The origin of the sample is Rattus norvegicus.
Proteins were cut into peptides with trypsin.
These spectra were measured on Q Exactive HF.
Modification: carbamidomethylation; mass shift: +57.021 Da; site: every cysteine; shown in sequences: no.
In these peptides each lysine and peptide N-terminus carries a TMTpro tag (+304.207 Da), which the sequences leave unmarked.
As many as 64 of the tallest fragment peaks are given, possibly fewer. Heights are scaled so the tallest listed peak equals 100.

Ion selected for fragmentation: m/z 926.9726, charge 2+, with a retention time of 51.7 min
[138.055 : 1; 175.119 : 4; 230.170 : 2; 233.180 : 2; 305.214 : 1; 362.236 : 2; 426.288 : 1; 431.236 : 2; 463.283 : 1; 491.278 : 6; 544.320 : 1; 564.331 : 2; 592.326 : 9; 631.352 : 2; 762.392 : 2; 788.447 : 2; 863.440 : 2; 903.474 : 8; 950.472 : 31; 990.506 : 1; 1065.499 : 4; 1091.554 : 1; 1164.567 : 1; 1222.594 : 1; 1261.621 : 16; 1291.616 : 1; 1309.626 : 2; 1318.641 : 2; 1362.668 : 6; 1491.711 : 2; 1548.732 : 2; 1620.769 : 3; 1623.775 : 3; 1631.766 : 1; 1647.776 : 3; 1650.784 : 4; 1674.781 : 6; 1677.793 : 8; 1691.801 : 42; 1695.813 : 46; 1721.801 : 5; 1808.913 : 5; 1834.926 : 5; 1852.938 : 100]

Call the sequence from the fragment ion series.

Precursor: m/z 926.9726; charge: 2+; neutral mass: 1851.931 Da.

y series, C-terminal residue first, counted from water plus a proton (19.018):
y1 175.119: +156.101 = R
y(n) 431.236: +256.117 = a mass that would fit Q + Q
y(n) 544.320: +113.084 = L/I
y(n) 631.352: +87.032 = S
y(n) 762.392: +131.040 = M
y(n) 863.440: +101.048 = T
y(n) 950.472: +87.032 = S
y(n) 1065.499: +115.027 = a mass that would fit D
y(n) 1164.567: +99.068 = V
y(n) 1261.621: +97.054 = P
y(n) 1362.668: +101.047 = T
y(n) 1491.711: +129.043 = E
From the final y ion to the whole peptide (MH+): 361.23 = G with the terminal +304.21

b series from the N-terminal end, starting value H+ (1.007):
b1 362.236: +361.229 = G with the terminal +304.21
b2 491.278: +129.042 = E
b3 592.326: +101.048 = T
b5 788.447: +196.121 = a gap (could be P + V, in either order)
b6 903.474: +115.027 = a mass that would fit D
b7 990.506: +87.032 = S
b8 1091.554: +101.048 = T
b9 1222.594: +131.040 = M
b10 1309.626: +87.032 = S

That gives GETPV{115.027}STMSL{256.117}R; these steps do not settle the rest. Read L as L or I.

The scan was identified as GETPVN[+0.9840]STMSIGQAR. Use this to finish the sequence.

N[+0.9840] accounts for the 115.027 gap (calc. 115.027).
GQA accounts for the 256.117 gap (calc. 256.117).
Whole peptide: calculated 1851.932 Da, measured 1851.931.

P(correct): 99%
Labelled peaks: 175.119 (y(1) +R), 431.236 (y(4) +GQA), 544.320 (y(5) +I), 631.352 (y(6) +S), 762.392 (y(7) +M), 863.440 (y(8) +T), 950.472 (y(9) +S), 1065.499 (y(10) +N[+0.9840]), 1164.567 (y(11) +V), 1261.621 (y(12) +P), 1362.668 (y(13) +T), 1491.711 (y(14) +E), 362.236 (b(1) +G), 491.278 (b(2) +E), 592.326 (b(3) +T), 788.447 (b(5) +PV), 903.474 (b(6) +N[+0.9840]), 990.506 (b(7) +S), 1091.554 (b(8) +T), 1222.594 (b(9) +M), 1309.626 (b(10) +S), 1291.616 (b(10)-18), 463.283 (a(2)), 564.331 (a(3)), 1852.938 (parent), 305.214 (cleaved tag)